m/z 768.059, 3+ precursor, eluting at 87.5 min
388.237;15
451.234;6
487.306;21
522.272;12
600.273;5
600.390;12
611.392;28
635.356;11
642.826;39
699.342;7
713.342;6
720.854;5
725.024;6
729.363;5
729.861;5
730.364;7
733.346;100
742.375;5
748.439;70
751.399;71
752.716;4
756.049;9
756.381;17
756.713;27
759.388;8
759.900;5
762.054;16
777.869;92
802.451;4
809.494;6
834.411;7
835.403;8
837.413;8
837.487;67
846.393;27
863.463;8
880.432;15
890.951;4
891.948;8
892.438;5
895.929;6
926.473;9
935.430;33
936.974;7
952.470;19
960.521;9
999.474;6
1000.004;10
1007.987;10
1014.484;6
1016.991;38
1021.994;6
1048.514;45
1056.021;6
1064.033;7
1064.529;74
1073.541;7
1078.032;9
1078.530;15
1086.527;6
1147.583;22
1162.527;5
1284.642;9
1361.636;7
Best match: unidentified

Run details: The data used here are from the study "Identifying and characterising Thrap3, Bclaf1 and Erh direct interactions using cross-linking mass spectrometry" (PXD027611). The sample originates from Mus musculus. Nuclear extract anti-ARID1A IP on Protein G Dynabeads, on-bead DSSO cross-linking, Tris quench, LysC/trypsin digestion, high-pH reversed-phase fractionation (8 fractions), nanoLC C18 Orbitrap Lumos, CID-MS2/MS3 targeted on DSSO mass difference. Sample conditions: strain: mouse embryonic stem cells; material: nuclear extract; treatment: DSSO cross-linking; extract: anti-ARID1A immunoprecipitation, high-pH reversed-phase fractionated. Proteolysis: trypsin. Mass spectrometer Orbitrap Fusion Lumos, fragmentation CID.